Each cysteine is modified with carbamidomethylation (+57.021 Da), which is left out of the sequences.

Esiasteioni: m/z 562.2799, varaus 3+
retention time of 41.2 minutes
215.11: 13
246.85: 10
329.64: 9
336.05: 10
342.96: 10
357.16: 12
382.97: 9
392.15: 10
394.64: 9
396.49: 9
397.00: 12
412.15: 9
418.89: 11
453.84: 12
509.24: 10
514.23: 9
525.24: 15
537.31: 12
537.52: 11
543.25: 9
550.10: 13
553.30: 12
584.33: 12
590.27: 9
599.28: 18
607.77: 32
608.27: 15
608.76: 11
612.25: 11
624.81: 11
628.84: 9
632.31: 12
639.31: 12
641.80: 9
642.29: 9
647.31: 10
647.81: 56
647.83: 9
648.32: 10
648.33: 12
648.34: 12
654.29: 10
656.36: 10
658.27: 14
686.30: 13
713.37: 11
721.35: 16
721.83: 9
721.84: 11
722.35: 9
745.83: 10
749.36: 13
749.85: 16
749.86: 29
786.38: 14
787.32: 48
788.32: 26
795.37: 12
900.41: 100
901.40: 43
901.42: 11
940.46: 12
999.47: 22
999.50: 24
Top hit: LEDINTVLEDMHAGK, probability 99%
PTMs: none | Molecular formula: C71H117N19O26S | Mass error: +2.4 ppm | Share of listed intensity explained: 40% | Bonds covered: 9 of 14 | Order not fixed by the main ion series: D3-I4, N5-T6, H12-K15
Peak labels: 215.11 is a2; 329.64 is y6^2; 394.64 is y7^2; 412.15 is y4; 514.23 is b9^2; 525.24 is y5-H2O; 543.25 is y5; 607.77 is y11^2; 658.27 is y6; 686.30 is b6; 721.84 is y13^2; 786.38 is y14^2; 787.32 is y7; 788.32 is y7+i; 900.41 is y8; 901.40 is y8+i; 999.50 is y9

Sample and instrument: This one is from Euglena gracilis. Recorded for this sample: strain: NIES-48; material: cells; treatment: anaerobic (sealed, dark, no shaking, 2 days); medium: nitrogen-free modified Cramer-Myers medium pH 3.5; extract: K-epsilon-GG ubiquitin remnant peptide enrichment; method: timsTOF HT, 60 min gradient, DDA. The sample was digested using trypsin. MS2 resolution: low (0.5 m/z tolerance).